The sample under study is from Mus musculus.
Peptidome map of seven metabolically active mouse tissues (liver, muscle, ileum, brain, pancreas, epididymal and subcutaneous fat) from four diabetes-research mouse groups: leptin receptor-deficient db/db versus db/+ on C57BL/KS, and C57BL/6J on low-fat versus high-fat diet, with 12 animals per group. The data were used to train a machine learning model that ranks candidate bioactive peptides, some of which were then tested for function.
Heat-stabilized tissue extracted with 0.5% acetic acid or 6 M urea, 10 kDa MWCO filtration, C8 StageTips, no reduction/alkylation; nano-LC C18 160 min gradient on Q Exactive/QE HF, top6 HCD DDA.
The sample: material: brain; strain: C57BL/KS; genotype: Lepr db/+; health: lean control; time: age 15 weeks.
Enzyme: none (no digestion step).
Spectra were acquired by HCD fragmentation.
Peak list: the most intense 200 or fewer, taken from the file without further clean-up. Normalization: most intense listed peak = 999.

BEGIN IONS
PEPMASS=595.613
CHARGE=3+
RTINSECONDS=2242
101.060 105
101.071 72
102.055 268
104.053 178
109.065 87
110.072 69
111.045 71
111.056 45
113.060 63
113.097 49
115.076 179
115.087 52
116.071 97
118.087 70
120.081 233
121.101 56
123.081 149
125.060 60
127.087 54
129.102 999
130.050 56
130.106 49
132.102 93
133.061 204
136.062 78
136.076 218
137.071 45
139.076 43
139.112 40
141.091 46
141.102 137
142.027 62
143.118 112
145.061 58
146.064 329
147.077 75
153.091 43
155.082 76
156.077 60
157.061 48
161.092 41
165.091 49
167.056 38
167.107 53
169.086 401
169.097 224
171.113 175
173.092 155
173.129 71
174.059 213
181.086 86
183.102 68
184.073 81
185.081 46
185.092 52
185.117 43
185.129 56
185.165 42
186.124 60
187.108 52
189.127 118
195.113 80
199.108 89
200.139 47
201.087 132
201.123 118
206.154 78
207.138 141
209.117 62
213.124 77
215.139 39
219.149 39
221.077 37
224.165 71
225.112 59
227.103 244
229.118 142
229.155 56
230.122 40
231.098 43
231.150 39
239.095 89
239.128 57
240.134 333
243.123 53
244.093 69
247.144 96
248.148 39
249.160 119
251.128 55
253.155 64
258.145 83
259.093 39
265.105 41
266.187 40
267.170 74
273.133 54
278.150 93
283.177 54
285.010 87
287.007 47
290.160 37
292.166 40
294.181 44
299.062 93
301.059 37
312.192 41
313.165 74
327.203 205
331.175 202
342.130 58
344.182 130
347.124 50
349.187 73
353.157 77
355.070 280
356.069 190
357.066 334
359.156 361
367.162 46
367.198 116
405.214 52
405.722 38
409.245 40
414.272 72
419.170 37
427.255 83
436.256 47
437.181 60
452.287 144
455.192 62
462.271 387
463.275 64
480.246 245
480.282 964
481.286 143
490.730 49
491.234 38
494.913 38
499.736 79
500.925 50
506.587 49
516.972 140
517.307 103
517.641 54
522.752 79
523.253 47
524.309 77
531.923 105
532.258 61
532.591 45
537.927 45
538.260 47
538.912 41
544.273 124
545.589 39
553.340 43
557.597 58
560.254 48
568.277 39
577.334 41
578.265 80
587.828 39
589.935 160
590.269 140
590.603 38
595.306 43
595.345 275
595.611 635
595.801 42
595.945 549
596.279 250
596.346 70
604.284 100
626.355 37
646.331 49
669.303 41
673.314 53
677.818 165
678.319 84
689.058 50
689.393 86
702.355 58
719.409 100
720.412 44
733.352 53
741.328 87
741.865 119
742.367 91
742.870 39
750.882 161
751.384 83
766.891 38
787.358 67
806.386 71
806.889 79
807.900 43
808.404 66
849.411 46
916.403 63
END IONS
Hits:
1) [Acetyl]-MEKFYKENEGKPEN - confident, 99%
Modifications: acetylation on the N-terminus; Elemental formula: C78H117N19O27S; Intensity explained: 28%; Bond coverage: 11 of 13; From protein: Transcription elongation factor A protein-like 5 (Tceal5, Q8CCT4); Order not fixed by the main ion series: G10-K11, P12-E13
Annotated peaks: 102.06 (imm E), 104.05 (imm M), 120.08 (imm F), 133.06 (y1), 136.08 (imm Y), 146.06 (a1), 174.06 (b1), 244.09 (y2-H2O), 283.18 (int GKP), 342.13 (y3-NH3), 359.16 (y3), 405.21 (int EKF), 490.73 (b7-H2O^2), 491.23 (b7-H2O^2 13C), 494.91 (y12^3), 499.74 (b7^2), 522.75 (y9^2), 523.25 (y9^2 13C), 537.93 (y13^3), 538.26 (y13^3 13C), 544.27 (y5), 560.25 (b4-H2O), 568.28 (int EKFY), 578.27 (b4), 589.94 (precursor-NH3^3), 590.27 (precursor-NH3^3 13C), 590.60 (precursor-NH3^3 13C2), 595.61 (precursor^3), 595.95 (precursor^3 13C), 596.28 (precursor^3 13C2), 604.28 (y10^2), 669.30 (y11-NH3^2), 673.31 (y6), 677.82 (y11^2), 678.32 (y11^2 13C), 733.35 (y12-NH3^2), 741.33 (b5), 741.87 (y12^2), 742.37 (y12^2 13C), 742.87 (y12^2 13C2), 787.36 (y7), 806.39 (y13^2), 806.89 (y13^2 13C), 916.40 (y8)